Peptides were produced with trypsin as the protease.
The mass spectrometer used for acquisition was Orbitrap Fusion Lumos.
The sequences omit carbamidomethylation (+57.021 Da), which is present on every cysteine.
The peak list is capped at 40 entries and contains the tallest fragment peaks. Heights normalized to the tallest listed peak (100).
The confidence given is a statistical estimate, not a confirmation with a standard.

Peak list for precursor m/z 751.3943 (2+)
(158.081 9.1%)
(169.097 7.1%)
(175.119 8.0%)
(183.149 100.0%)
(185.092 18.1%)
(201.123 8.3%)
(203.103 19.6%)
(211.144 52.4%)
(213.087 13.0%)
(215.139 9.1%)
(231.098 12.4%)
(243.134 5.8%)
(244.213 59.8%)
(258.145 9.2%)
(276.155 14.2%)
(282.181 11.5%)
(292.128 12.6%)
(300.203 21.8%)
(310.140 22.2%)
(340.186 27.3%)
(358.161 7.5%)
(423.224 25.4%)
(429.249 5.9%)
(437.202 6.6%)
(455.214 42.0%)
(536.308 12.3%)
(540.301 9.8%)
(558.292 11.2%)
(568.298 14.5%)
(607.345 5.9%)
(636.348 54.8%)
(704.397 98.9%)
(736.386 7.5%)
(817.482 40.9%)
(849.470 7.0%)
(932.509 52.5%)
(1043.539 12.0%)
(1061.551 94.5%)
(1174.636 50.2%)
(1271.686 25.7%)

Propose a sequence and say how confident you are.
ETPLEDLPALFEK - 0.99

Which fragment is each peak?
183.149 is PL-CO internal, 704.397 is y6, 1061.551 is y9, 636.348 is y11^2, 932.509 is y8, 211.144 is PL internal, 1174.636 is y10, 455.214 is PLED internal, 817.482 is y7, 340.186 is PLE internal, 1271.686 is y11, 423.224 is y3, 310.140 is b3-H2O, 203.103 is a2, 568.298 is PLEDL internal, 276.155 is y2, 213.087 is b2-H2O, 231.098 is b2, 536.308 is y4, 1043.539 is y9-H2O, 282.181 is LPA internal, 558.292 is PALFE internal, 258.145 is y2-H2O, 215.139 is LE-CO internal, 358.161 is LED internal, 169.097 is PA internal, 429.249 is PALF internal, 607.345 is y5, 243.134 is LE internal

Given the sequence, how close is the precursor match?
A theoretical m/z of 751.3929 puts the error at +1.9 ppm.

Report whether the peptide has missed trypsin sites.
Zero.